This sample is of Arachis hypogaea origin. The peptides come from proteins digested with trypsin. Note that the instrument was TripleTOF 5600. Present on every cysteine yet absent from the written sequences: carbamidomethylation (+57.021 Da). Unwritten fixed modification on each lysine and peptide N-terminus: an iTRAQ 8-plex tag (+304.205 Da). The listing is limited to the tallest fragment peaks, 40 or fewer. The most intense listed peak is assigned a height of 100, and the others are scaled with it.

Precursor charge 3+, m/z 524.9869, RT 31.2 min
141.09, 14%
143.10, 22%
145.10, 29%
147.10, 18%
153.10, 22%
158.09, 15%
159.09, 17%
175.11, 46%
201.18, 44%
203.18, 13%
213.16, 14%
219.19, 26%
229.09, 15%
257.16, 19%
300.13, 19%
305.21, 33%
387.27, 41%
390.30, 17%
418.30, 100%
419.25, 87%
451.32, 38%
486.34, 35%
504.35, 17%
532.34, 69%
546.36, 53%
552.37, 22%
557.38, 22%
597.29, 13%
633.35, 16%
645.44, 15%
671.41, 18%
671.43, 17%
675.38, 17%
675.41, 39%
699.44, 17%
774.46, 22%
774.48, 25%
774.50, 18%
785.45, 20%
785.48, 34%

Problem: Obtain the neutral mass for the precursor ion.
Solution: The expression (m/z − 1.00728) × 3 evaluates to 1571.939 Da.

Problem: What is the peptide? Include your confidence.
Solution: LQELNNAVLVR
Estimated probability: 99%

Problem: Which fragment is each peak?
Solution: 418.30 b1 | 546.36 b2 | 387.27 y3 | 675.41 b3 | 486.34 y4 | 557.38 y5 | 785.45 y7 | 300.13 int. NNA | 257.16 y2-NH3 | 671.41 y6 | 390.30 a1

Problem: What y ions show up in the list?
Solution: y3, y4, y5, y6 and y7.

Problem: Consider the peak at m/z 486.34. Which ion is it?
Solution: m/z 486.34 is assigned as y4, that is, the last 4 residues (VLVR), charge 1+.

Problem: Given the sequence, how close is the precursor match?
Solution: The deviation from the calculated m/z of 524.9840 is +5.5 ppm.